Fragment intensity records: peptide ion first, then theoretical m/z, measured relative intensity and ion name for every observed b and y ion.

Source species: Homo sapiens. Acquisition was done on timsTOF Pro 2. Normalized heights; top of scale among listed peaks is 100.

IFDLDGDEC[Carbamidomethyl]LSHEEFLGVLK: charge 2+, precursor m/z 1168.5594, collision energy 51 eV
260.197 / 100 [y2]
261.160 / 39 [b2]
359.265 / 12 [y3]
416.287 / 21 [y4]
1065.419 / 39 [b9]
1158.615 / 20 [y10]
1560.773 / 36 [y13]
1660.680 / 10 [b14]

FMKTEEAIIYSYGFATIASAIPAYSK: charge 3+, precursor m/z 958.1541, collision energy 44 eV
397.208 / 63 [y3]
532.278 / 90 [b9^2]
565.298 / 72 [y5]
657.326 / 57 [b11^2]
678.382 / 18 [y6]
749.419 / 42 [y7]
766.344 / 100 [b6]
836.451 / 63 [y8]
837.381 / 47 [b7]
907.488 / 65 [y9]
950.465 / 40 [b8]
1020.572 / 55 [y10]
1063.549 / 20 [b9]
1098.040 / 68 [b20^2]
1121.620 / 25 [y11]
1339.726 / 62 [y13]
1363.675 / 18 [b25^2]
1476.708 / 38 [b12]
1680.798 / 35 [b14]

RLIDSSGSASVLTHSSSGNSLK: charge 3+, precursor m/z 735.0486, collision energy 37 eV
347.229 / 13 [y3]
444.233 / 99 [b9^2]
458.728 / 91 [y9^2]
487.749 / 68 [b10^2]
498.303 / 71 [b4]
509.252 / 100 [y10^2]
518.293 / 13 [y5]
537.283 / 17 [b11^2]
565.794 / 76 [y11^2]
605.325 / 91 [y6]
615.328 / 62 [y12^2]
644.349 / 50 [b13^2]
658.844 / 99 [y13^2]
672.367 / 21 [b6]
692.357 / 72 [y7]
712.878 / 54 [b14^2]
729.389 / 77 [b7]
737.878 / 43 [y15^2]
766.389 / 82 [y16^2]
779.389 / 60 [y8]
816.421 / 12 [b8]
887.458 / 39 [b9]
916.448 / 40 [y9]
972.474 / 99 [b20^2]
974.490 / 12 [b10]
1017.496 / 34 [y10]
1073.559 / 12 [b11]
1130.580 / 26 [y11]
1186.643 / 57 [b12]
1229.648 / 63 [y12]
1287.690 / 62 [b13]

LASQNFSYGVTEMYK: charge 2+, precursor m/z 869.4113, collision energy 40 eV
514.262 / 31 [b5]
661.330 / 37 [b6]
671.307 / 48 [y5]
827.397 / 31 [y7]
911.426 / 33 [b8]
990.460 / 100 [y8]
1077.492 / 19 [y9]
1224.561 / 15 [y10]
1297.606 / 15 [b12]
1338.604 / 16 [y11]